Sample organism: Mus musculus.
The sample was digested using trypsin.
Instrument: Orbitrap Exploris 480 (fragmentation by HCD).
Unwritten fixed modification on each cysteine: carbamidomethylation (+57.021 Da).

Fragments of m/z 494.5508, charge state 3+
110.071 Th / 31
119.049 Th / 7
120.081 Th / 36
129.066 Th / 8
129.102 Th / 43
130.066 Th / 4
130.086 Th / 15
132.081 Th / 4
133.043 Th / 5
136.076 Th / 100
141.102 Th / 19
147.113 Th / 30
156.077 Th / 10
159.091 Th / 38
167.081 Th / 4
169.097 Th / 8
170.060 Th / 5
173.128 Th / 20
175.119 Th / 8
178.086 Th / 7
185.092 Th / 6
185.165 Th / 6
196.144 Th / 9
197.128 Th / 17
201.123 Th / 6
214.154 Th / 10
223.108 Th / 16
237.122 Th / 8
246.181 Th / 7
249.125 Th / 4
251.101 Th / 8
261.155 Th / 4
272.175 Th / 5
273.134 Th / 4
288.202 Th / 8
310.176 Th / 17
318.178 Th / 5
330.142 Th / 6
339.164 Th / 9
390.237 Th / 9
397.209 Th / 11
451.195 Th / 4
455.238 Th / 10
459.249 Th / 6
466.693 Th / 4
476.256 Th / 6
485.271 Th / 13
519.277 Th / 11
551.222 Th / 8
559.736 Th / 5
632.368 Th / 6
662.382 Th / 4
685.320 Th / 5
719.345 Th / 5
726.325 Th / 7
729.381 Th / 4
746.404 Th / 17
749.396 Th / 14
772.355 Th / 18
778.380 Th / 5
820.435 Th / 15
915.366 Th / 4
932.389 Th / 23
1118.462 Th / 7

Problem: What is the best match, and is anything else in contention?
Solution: YSIWCSTEHGNK 0.90

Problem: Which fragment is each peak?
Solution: 147.113: y(1), 261.155: y(2), 318.178: y(3), 455.238: y(4), 685.320: y(6), 772.355: y(7), 932.389: y(8), 466.693: y(8)²⁺, 1118.462: y(9), 559.736: y(9)²⁺, 251.101: b(2), 129.102: y(1)-H2O, 130.086: y(1)-NH3, 915.366: y(8)-NH3, 551.222: y(9)-NH3²⁺, 223.108: a(2), 173.128: internal SI-CO, 201.123: internal SI, 110.071: imm H, 133.043: imm C(cam), 136.076: imm Y, 159.091: imm W

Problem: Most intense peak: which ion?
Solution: The annotation at m/z 136.076 is imm Y, which stands for the immonium ion of tyrosine.

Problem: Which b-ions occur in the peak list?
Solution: b2.

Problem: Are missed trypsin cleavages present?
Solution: There are none.